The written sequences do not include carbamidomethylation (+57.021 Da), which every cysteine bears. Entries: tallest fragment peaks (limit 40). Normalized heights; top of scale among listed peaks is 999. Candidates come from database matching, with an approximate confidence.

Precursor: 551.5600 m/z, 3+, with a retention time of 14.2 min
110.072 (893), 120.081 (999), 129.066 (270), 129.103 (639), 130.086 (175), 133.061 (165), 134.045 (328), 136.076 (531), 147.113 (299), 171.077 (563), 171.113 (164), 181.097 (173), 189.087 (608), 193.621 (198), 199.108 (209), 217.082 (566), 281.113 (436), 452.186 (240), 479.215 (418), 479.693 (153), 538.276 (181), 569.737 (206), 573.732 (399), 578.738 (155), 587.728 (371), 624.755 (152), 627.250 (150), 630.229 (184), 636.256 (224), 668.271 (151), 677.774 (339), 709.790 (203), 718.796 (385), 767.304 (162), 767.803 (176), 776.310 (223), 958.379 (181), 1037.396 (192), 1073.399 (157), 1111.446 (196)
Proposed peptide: TDTSHHDQDHPTFN[Deamidated]
Probability: 0.99
Modifications: deamidation on N14 | Monoisotopic mass: 1651.6499 Da | Error: +5.0 ppm | Bond coverage: 10 of 13 | Protein match: Alpha-1-antitrypsin (SERPINA1, P01009) | Residues: 35-48 | Taxon: Homo sapiens | Precursor neutral mass: 1651.658 Da | Order taken from the database: H6-D9
Fragment annotation:
110.072 893 imm. H
120.081 999 imm. F
129.066 270 ?
129.103 639 ?
130.086 175 ?
133.061 165 ?
134.045 328 y1
136.076 531 ?
147.113 299 ?
171.077 563 ?
171.113 164 int. PT-28
181.097 173 int. PT-18
189.087 608 a2
193.621 198 ?
199.108 209 int. PT
217.082 566 b2
281.113 436 y2
452.186 240 ?
479.215 418 y4
479.693 153 ?
538.276 181 ?
569.737 206 ?
573.732 399 ?
578.738 155 ?
587.728 371 b10^2+
624.755 152 y10^2+
627.250 150 b11-18^2+
630.229 184 ?
636.256 224 b11^2+
668.271 151 y11^2+
677.774 339 b12-18^2+
709.790 203 y12-18^2+
718.796 385 y12^2+
767.304 162 y13-18^2+
767.803 176 y13-17^2+
776.310 223 y13^2+
958.379 181 ?
1037.396 192 b9
1073.399 157 ?
1111.446 196 y9

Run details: The sample is from Homo sapiens. Fragmentation by HCD.